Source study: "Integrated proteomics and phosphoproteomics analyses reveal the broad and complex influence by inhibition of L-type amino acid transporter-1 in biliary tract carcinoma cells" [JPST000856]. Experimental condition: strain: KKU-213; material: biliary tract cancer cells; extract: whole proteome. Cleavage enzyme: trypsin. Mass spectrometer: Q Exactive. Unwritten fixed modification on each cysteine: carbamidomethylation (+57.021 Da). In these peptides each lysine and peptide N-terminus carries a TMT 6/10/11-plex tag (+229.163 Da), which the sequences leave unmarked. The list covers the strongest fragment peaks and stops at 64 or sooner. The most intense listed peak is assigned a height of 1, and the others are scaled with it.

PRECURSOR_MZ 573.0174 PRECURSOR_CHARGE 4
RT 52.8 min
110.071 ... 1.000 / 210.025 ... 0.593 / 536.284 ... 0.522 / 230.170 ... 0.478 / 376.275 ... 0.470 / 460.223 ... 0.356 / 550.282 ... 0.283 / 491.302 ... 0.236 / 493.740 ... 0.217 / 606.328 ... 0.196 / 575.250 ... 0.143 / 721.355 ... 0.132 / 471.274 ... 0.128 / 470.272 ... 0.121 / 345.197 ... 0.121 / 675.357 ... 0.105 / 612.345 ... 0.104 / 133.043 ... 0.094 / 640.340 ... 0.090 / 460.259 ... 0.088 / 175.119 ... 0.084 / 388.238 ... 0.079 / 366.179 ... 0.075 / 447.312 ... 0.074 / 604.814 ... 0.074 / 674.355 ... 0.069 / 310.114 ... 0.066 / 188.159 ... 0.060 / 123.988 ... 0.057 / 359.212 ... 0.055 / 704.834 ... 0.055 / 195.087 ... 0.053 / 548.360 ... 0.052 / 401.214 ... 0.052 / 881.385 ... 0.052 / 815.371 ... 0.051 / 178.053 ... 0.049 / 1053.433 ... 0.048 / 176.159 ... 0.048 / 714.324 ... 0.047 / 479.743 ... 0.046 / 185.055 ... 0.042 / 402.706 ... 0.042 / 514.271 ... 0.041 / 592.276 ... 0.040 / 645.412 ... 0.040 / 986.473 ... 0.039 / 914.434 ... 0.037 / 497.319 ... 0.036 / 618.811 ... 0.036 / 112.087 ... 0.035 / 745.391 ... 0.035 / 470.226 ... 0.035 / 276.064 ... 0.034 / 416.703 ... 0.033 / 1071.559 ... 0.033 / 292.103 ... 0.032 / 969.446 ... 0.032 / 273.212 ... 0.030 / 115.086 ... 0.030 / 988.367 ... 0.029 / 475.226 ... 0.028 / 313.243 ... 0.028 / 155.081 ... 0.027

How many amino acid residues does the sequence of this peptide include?
It has 16 residues.

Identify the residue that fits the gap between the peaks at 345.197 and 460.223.
Subtraction gives 115.026, which matches the residue mass of aspartate (D) (115.027).

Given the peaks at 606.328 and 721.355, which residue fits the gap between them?
gap=115.027; residue=aspartate (D); residue mass=115.027

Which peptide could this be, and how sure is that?
DDDRTPGLHGDCDDDK
Estimated confidence: 99%

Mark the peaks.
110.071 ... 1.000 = immonium H / 210.025 ... 0.593 = ? / 536.284 ... 0.522 = ? / 230.170 ... 0.478 = cleaved tag / 376.275 ... 0.470 = y1 / 460.223 ... 0.356 = b2 / 550.282 ... 0.283 = b8++ / 491.302 ... 0.236 = y2 / 493.740 ... 0.217 = b7++ / 606.328 ... 0.196 = y3 / 575.250 ... 0.143 = b3 / 721.355 ... 0.132 = y4 / 471.274 ... 0.128 = ? / 470.272 ... 0.121 = ? / 345.197 ... 0.121 = b1 / 675.357 ... 0.105 = ? / 612.345 ... 0.104 = ? / 133.043 ... 0.094 = immonium C(cam) / 640.340 ... 0.090 = ? / 460.259 ... 0.088 = ? / 175.119 ... 0.084 = ? / 388.238 ... 0.079 = ? / 366.179 ... 0.075 = b4++ / 447.312 ... 0.074 = ? / 604.814 ... 0.074 = ? / 674.355 ... 0.069 = ? / 310.114 ... 0.066 = internal HGD / 188.159 ... 0.060 = ? / 123.988 ... 0.057 = ? / 359.212 ... 0.055 = ? / 704.834 ... 0.055 = b11++ / 195.087 ... 0.053 = internal HG / 548.360 ... 0.052 = ? / 401.214 ... 0.052 = ? / 881.385 ... 0.052 = y5 / 815.371 ... 0.051 = b5-NH3 / 178.053 ... 0.049 = ? / 1053.433 ... 0.048 = y7 / 176.159 ... 0.048 = ? / 714.324 ... 0.047 = b4-NH3 / 479.743 ... 0.046 = ? / 185.055 ... 0.042 = ? / 402.706 ... 0.042 = ? / 514.271 ... 0.041 = ? / 592.276 ... 0.040 = ? / 645.412 ... 0.040 = ? / 986.473 ... 0.039 = b7 / 914.434 ... 0.037 = ? / 497.319 ... 0.036 = ? / 618.811 ... 0.036 = b9++ / 112.087 ... 0.035 = immonium R-NH3 / 745.391 ... 0.035 = ? / 470.226 ... 0.035 = b11+++ / 276.064 ... 0.034 = internal DC / 416.703 ... 0.033 = b5++ / 1071.559 ... 0.033 = ? / 292.103 ... 0.032 = ? / 969.446 ... 0.032 = b7-NH3 / 273.212 ... 0.030 = ? / 115.086 ... 0.030 = ? / 988.367 ... 0.029 = ? / 475.226 ... 0.028 = ? / 313.243 ... 0.028 = ? / 155.081 ... 0.027 = internal PG

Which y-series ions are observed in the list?
y1, y2, y3, y4, y5 and y7.

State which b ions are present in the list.
b1, b2, b3, b4, b5, b7, b8, b9 and b11.

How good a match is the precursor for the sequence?
The expected m/z is 573.0168, making the error +1.0 ppm.

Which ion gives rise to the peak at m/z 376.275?
Ion y1 is the peak at m/z 376.275: the last residue (K), charge 1+.